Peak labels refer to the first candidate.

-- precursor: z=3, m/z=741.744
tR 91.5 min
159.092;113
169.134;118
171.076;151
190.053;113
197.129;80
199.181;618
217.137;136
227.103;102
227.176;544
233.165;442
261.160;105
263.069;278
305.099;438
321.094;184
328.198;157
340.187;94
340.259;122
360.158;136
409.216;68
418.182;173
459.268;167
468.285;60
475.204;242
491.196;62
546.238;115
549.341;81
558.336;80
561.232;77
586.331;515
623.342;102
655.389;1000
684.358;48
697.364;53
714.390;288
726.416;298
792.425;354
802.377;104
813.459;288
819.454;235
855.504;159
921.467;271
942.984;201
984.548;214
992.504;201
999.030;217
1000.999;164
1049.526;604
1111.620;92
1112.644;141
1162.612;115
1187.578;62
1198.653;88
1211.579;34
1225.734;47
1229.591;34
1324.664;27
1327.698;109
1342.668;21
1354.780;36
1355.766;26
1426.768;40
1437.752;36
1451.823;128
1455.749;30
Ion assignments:
| m/z | ion |
|---|---|
| 459.268 | y4 |
| 558.336 | y5 |
| 655.389 | y6 |
| 328.198 | y6++ |
| 855.504 | y8 |
| 984.548 | y9 |
| 1112.644 | y10 |
| 1225.734 | y11 |
| 1354.780 | y12 |
| 1451.823 | y13 |
| 726.416 | y13++ |
| 819.454 | y14++ |
| 999.030 | y17++ |
| 227.176 | b2 |
| 340.259 | b3 |
| 586.331 | b5 |
| 1455.749 | b12 |
| 1437.752 | b12-H2O |
| 199.181 | a2 |
| 169.134 | PV-CO internal |
| 197.129 | PV internal |
| 227.103 | PE internal |
| 340.187 | PEL internal |
| 360.158 | LMD internal |
| 468.285 | PELK internal |
| 546.238 | LMDW internal |
| 684.358 | PELKES internal |
| 159.092 | imm(W) |
ID: LLLMDWPELKESIPVINGR
Certainty: 0.99
Mods: none
Chemical formula: C102H167N25O28S
Matched intensity: 49%
Bonds covered: 13 of 18
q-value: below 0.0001
Organism: Mus musculus
Observed mass: 2222.210 Da
Residues whose order the peaks leave open: M4-D5, I16-R19

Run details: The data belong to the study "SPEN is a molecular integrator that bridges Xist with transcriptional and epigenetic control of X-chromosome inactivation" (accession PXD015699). Species sampled: Mus musculus. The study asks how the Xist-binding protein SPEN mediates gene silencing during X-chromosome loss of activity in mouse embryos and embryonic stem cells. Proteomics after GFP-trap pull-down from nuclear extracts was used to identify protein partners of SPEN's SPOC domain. Experimental condition: material: nuclear extract; extract: GFP-trap immunoprecipitate. The digestion used trypsin. Data were collected with HCD fragmentation on Q Exactive HF-X.